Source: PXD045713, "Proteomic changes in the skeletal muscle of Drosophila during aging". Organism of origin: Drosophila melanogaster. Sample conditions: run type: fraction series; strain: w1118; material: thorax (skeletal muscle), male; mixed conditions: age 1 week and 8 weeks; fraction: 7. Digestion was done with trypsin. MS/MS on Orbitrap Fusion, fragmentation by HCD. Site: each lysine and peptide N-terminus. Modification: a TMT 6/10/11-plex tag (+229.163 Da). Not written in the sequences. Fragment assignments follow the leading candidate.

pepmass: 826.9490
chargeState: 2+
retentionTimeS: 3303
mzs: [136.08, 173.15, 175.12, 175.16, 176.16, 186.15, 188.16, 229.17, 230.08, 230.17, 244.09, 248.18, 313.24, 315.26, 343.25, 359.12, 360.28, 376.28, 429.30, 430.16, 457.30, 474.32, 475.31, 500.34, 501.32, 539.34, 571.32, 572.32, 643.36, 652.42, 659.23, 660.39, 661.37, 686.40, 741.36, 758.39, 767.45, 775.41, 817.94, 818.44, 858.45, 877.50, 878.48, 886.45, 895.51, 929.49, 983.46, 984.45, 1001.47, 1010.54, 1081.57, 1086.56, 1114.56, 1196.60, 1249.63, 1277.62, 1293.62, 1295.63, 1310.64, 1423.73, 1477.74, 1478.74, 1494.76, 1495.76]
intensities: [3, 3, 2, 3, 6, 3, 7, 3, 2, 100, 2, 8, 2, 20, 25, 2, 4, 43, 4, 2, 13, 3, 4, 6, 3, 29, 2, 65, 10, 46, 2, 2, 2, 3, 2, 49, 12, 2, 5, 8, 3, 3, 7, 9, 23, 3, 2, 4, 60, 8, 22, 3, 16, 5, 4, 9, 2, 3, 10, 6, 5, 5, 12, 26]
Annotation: y1 (376.28), y2 (539.34), y3 (652.42), y4 (767.45), y5 (895.51), y6 (1010.54), y7 (1081.57), y8 (1196.60), y9 (1310.64), b1 (343.25), b2 (457.30), b3 (572.32), b4 (643.36), b5 (758.39), b6 (886.45), b7 (1001.47), b8 (1114.56), b9 (1277.62), y5-H2O (877.50), y5-NH3 (878.48), y9-NH3 (1293.62), b5-NH3 (741.36), b7-H2O (983.46), b7-NH3 (984.45), a1 (315.26), a2 (429.30), a6 (858.45), a8 (1086.56), a9 (1249.63), precursor-H2O++ (817.94), precursor-NH3++ (818.44), internal ND (230.08), internal DQ (244.09), internal DQD (359.12), internal DADQ (430.16), Y immonium (136.08), whole tag (230.17)
Likeliest peptide: LNDADQDLYK - almost certain, 99%
Modified residues: only the fixed ones
Matched intensity: 83%
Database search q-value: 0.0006
Protein: G protein-coupled receptor kinase 1 (Gprk1, P32865)
Location: 499-508
Stretches of unproven order: none